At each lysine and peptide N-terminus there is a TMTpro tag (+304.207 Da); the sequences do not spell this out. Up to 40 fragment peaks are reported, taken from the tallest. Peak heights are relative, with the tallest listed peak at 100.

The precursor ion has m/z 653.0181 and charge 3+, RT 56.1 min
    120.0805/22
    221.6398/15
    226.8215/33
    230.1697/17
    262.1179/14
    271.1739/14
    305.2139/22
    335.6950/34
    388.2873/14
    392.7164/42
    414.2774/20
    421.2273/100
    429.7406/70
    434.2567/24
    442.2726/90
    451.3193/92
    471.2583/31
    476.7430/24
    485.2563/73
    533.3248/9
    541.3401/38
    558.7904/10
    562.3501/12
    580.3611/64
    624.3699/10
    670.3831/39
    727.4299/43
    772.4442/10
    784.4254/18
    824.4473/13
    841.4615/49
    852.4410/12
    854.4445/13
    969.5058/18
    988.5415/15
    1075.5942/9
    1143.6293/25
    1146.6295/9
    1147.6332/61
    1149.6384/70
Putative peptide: HVENGQFNFEK (confidence 99%)
Theoretical neutral mass: 1956.0351 Da; Mass error: -1.3 ppm; Matched intensity: 64%; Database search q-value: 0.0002; Protein: Ribonucleoside-diphosphate reductase (nrdA, Q6MLM3); Taxon: Bdellovibrio bacteriovorus; Stretches of unproven order: none
Ions assigned: 120.0805 immonium F; 221.6398 b1++; 262.1179 int. FN; 271.1739 b2++; 305.2139 cleaved tag; 335.6950 b3++; 392.7164 b4++; 414.2774 a1; 421.2273 b5++; 442.2726 b1; 451.3193 y1; 476.7430 b6-NH3++; 485.2563 b6++; 541.3401 b2; 558.7904 b7++; 562.3501 y2-H2O; 580.3611 y2; 670.3831 b3; 727.4299 y3; 784.4254 b4; 824.4473 y4-NH3; 969.5058 b6; 988.5415 y5

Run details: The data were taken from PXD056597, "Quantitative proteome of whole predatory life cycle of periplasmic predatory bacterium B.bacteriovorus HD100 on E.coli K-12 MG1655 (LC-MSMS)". The origin of the sample is Bdellovibrio bacteriovorus HD100. The sample: strain: HD100 and K-12 MG1655; material: cell pellet; genotype: wild type; medium: Ca/HEPES buffer. Digestion of the proteins employed trypsin. The peptides were measured on Orbitrap Fusion Lumos.